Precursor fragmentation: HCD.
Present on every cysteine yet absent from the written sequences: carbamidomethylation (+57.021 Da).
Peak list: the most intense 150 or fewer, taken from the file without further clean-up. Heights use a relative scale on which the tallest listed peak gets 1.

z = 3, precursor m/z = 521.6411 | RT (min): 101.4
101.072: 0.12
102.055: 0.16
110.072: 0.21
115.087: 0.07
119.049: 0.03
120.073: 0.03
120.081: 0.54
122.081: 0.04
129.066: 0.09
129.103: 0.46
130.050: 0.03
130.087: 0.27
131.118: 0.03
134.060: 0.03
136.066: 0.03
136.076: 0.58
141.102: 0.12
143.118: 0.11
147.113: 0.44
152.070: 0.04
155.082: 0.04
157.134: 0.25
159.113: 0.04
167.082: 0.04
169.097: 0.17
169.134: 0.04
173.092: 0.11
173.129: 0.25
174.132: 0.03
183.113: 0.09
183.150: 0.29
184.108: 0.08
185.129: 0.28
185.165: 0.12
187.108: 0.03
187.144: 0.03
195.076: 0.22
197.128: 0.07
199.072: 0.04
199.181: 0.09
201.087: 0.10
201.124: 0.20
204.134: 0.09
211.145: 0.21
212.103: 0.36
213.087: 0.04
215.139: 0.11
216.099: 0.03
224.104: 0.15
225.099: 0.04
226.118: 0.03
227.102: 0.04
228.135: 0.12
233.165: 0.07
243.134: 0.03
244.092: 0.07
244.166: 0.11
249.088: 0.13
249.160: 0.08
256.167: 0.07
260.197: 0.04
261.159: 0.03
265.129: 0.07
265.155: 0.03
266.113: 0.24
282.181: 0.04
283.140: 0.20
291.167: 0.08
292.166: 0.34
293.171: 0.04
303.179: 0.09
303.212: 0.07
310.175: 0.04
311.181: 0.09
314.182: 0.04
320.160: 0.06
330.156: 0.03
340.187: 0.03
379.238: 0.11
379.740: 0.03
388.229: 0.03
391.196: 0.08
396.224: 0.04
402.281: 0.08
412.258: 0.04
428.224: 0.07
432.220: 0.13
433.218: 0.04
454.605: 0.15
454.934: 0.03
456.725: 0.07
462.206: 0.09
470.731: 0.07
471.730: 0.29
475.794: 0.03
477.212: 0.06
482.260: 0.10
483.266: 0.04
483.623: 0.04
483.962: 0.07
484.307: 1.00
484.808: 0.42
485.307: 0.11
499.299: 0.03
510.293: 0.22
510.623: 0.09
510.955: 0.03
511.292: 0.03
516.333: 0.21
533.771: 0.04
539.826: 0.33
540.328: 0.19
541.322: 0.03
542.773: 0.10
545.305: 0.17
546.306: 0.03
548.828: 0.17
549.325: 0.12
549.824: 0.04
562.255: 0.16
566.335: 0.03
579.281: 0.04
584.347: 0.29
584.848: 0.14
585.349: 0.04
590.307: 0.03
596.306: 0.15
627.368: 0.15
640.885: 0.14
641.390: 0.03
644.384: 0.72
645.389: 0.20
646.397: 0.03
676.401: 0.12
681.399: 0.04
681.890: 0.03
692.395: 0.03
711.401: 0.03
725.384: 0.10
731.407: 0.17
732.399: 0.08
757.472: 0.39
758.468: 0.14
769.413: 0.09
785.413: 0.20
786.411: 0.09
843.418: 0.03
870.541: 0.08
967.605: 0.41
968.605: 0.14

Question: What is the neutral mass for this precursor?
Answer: Applying (m/z − 1.00728) × 3 yields 1561.901 Da.

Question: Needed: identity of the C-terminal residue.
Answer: That is lysine (K).

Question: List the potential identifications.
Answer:
1. NPALAEPLIQNVRK: near certain, 99%

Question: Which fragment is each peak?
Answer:
| m/z | ion |
|---|---|
| 101.072 | Imm-Q |
| 102.055 | Imm-E |
| 129.103 | y1-H2O |
| 130.087 | y1-NH3 |
| 141.102 | PA-CO internal |
| 147.113 | y1 |
| 157.134 | AL-CO internal |
| 169.097 | PA internal |
| 173.092 | AE-CO internal |
| 183.150 | PL-CO internal |
| 184.108 | a2 |
| 185.129 | AL internal |
| 195.076 | b2-NH3 |
| 201.087 | AE internal |
| 211.145 | PL internal |
| 212.103 | b2 |
| 227.102 | EP internal |
| 256.167 | ALA internal |
| 265.129 | b3-H2O |
| 266.113 | b3-NH3 |
| 282.181 | PAL internal |
| 283.140 | b3 |
| 303.212 | y2 |
| 314.182 | y5-NH3^2 |
| 340.187 | EPL internal |
| 379.238 | y6^2 |
| 379.740 | y6^2 13C |
| 396.224 | b4 |
| 402.281 | y3 |
| 475.794 | y8-NH3^2 |
| 482.260 | PALAE internal |
| 483.266 | PALAE internal 13C |
| 483.623 | y13^3 |
| 483.962 | y13^3 13C |
| 484.307 | y8^2 |
| 484.808 | y8^2 13C |
| 485.307 | y8^2 13C2 |
| 499.299 | y4-NH3 |
| 539.826 | y9-H2O^2 |
| 540.328 | y9-H2O^2 13C |
| 548.828 | y9^2 |
| 549.325 | y9^2 13C |
| 549.824 | y9^2 13C2 |
| 579.281 | b6-NH3 |
| 584.347 | y10^2 |
| 584.848 | y10^2 13C |
| 585.349 | y10^2 13C2 |
| 596.306 | b6 |
| 640.885 | y11^2 |
| 641.390 | y11^2 13C |
| 644.384 | y5 |
| 645.389 | y5 13C |
| 646.397 | y5 13C2 |
| 676.401 | y12^2 |
| 757.472 | y6 |
| 967.605 | y8 |
| 968.605 | y8 13C |